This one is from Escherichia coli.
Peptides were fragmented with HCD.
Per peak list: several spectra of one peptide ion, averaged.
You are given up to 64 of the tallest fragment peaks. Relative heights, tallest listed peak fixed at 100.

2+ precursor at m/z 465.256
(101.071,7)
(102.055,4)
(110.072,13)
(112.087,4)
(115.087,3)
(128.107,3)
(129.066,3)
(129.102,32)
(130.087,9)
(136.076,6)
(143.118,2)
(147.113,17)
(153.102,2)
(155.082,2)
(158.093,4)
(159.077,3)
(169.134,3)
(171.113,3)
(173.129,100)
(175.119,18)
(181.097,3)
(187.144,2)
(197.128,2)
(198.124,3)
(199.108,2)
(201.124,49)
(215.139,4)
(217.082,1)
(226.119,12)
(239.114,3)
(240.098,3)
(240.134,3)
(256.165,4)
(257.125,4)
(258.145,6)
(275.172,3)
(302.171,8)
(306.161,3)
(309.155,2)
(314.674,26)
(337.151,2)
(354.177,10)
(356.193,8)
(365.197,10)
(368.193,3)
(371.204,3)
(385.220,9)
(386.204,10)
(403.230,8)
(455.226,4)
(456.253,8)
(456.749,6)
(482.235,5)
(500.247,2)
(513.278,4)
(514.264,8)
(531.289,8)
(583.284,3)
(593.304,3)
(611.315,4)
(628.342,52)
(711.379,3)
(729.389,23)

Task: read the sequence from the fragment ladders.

Precursor m/z = 465.256, charge = 2+, neutral mass = 928.497 Da.

From the C-terminus, the y series, with water plus one proton (19.018) as its origin:
y1 147.113: +128.095 = K
y2 275.172: +128.059 = Q
y3 403.230: +128.058 = Q
y4 531.289: +128.059 = Q
y5 628.342: +97.053 = P
y6 729.389: +101.047 = T
Delta (MH+ - last y): 200.12 = a gap, perhaps L/I + S, or T + V

b-ion ladder, read starting at the N-terminus, from a single proton (1.007):
b2 201.124: +200.117 = a gap, perhaps L/I + S, or T + V
b3 302.171: +101.047 = T

So far the sequence reads (200.117 Da)TPQQQK, with masses in place of the unread parts.

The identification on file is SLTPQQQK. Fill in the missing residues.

200.117 Da is SL, whose residues add up to 200.116.
Total: 928.498 Da calculated, 928.497 Da from the precursor.

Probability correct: 99%
Interpreted peaks: immonium Q = 101.071, y1-H2O = 129.102, y1-NH3 = 130.087, y1 = 147.113, internal TP-CO = 171.113, a2 = 173.129, internal TP-H2O = 181.097, internal LT-CO = 187.144, internal LT-H2O = 197.128, internal PQ-CO = 198.124, internal TP = 199.108, b2 = 201.124, internal LT = 215.139, internal PQ = 226.119, internal QQ = 257.125, y2-NH3 = 258.145, y2 = 275.172, b3 = 302.171, y5-NH3(2+) = 306.161, y5(2+) = 314.674, internal PQQ = 354.177, y6-H2O(2+) = 356.193, y6(2+) = 365.197, y3-H2O = 385.220, y3-NH3 = 386.204, y3 = 403.230, internal TPQQ = 455.226, precursor-H2O(2+) = 456.253, precursor-H2O(2+)+i = 456.749, internal PQQQ = 482.235, y4-H2O = 513.278, y4-NH3 = 514.264, y4 = 531.289, y5-NH3 = 611.315, y5 = 628.342, y6-H2O = 711.379, y6 = 729.389